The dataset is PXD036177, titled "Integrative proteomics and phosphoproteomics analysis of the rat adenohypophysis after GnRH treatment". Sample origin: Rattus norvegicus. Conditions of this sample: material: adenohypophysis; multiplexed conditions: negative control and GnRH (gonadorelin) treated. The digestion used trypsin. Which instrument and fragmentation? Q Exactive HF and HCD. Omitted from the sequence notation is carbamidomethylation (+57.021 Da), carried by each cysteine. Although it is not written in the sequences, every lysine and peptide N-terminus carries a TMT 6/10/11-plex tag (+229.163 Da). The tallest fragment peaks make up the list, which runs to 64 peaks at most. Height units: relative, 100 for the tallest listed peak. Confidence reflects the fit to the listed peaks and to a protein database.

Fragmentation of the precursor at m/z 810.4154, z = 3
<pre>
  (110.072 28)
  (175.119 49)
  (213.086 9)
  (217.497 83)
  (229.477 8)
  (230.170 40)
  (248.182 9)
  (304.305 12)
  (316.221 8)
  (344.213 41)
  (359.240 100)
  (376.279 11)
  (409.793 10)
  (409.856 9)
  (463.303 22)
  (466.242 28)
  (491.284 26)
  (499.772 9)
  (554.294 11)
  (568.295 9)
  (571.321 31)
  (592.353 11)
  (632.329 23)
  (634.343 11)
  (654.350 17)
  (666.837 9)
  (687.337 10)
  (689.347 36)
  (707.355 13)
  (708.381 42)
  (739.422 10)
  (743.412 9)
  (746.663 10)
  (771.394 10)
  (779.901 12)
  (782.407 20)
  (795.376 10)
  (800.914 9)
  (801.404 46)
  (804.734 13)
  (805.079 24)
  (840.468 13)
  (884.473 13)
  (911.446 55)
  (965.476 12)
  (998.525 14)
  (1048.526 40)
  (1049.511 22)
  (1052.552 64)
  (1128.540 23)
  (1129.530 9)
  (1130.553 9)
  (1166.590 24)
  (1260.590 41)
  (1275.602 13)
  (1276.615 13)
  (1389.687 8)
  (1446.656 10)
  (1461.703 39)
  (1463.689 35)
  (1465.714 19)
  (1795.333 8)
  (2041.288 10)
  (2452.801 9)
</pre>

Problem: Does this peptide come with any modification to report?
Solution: Negative.

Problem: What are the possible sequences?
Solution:
  QFEHLNHQNPDTFESK (0.99)

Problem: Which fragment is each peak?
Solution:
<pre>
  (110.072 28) imm(H)
  (175.119 49) ?
  (213.086 9) ?
  (217.497 83) ?
  (229.477 8) ?
  (230.170 40) cleaved tag
  (248.182 9) ?
  (304.305 12) ?
  (316.221 8) ?
  (344.213 41) ?
  (359.240 100) ?
  (376.279 11) y1
  (409.793 10) ?
  (409.856 9) ?
  (463.303 22) y2
  (466.242 28) ?
  (491.284 26) ?
  (499.772 9) b6++
  (554.294 11) ?
  (568.295 9) b7++
  (571.321 31) ?
  (592.353 11) y3
  (632.329 23) b8++
  (634.343 11) b3
  (654.350 17) ?
  (666.837 9) ?
  (687.337 10) ?
  (689.347 36) b9++
  (707.355 13) y10-H2O++
  (708.381 42) ?
  (739.422 10) y4
  (743.412 9) ?
  (746.663 10) ?
  (771.394 10) b4
  (779.901 12) ?
  (782.407 20) ?
  (795.376 10) b11++
  (800.914 9) ?
  (801.404 46) ?
  (804.734 13) p-NH3+++
  (805.079 24) ?
  (840.468 13) y5
  (884.473 13) b5
  (911.446 55) ?
  (965.476 12) ?
  (998.525 14) b6
  (1048.526 40) ?
  (1049.511 22) ?
  (1052.552 64) y7
  (1128.540 23) ?
  (1129.530 9) ?
  (1130.553 9) ?
  (1166.590 24) y8
  (1260.590 41) ?
  (1275.602 13) ?
  (1276.615 13) y9-H2O
  (1389.687 8) ?
  (1446.656 10) ?
  (1461.703 39) ?
  (1463.689 35) ?
  (1465.714 19) ?
  (1795.333 8) ?
  (2041.288 10) ?
  (2452.801 9) ?
</pre>

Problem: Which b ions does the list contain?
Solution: b3, b4, b5, b6, b7, b8, b9 and b11.

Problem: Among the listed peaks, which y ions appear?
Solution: y1, y2, y3, y4, y5, y7 and y8.

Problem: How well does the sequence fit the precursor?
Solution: With a calculated m/z of 810.4132, the error comes to +2.7 ppm.

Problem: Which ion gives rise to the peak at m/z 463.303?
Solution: m/z 463.303 is assigned as y2, that is, the last 2 residues (SK), charge 1+.